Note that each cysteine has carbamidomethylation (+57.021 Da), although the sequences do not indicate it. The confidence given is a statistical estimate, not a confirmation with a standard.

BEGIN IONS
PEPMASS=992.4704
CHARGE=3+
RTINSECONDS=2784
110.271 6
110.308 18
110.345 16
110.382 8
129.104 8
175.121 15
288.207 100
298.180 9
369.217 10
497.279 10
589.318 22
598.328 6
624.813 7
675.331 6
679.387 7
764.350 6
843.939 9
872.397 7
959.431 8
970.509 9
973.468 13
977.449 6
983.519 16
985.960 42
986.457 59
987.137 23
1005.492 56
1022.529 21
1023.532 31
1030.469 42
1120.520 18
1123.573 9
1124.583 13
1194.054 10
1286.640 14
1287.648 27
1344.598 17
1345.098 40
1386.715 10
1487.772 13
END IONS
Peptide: RNEEQSQSAPASNQAEKDPFGDWDIR
Estimated confidence: fairly confident
Modified residues: none | Chemical formula: C124H187N39O47 | Precursor mass error: +15.2 ppm | Matched intensity: 61% | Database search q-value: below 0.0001 | Protein: Cell division protein FtsZ (ftsZ, A0AAW8R9A9) | Residues whose order the peaks leave open: R1-Q7, P10-Q14, A15-E16, P19-D22, W23-D24
Identified fragments:
- 175.12: y1
- 288.21: y2
- 589.32: y4
- 624.81: y10++
- 764.35: b14++
- 872.40: b7
- 959.43: b8
- 973.47: y17++
- 977.45: b18-NH3++
- 985.96: b18++
- 986.46: precursor-H2O+++
- 1005.49: y8
- 1030.47: b9
- 1120.52: y9
- 1194.05: b22++
- 1344.60: b24++
- 1345.10: b24++ isotope
Probable co-eluting peptide: TPVAQTVYTPHLGEWQR, charge 2, m/z 992.02; its peaks: b3 298.18, b4 369.22, b5 497.28, b6 598.33, y5 675.33, y8 1022.53, y9 1123.57, y10 1286.64

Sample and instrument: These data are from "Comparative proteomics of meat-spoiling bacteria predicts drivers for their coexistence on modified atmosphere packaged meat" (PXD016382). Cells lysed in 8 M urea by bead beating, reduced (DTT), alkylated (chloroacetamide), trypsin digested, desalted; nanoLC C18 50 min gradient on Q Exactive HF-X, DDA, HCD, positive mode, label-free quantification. Conditions of this sample: material: bacterial cells; medium: meat simulation medium; time: exponential growth phase. Proteolysis was carried out with trypsin. MS/MS on Q Exactive HF-X, fragmentation by HCD.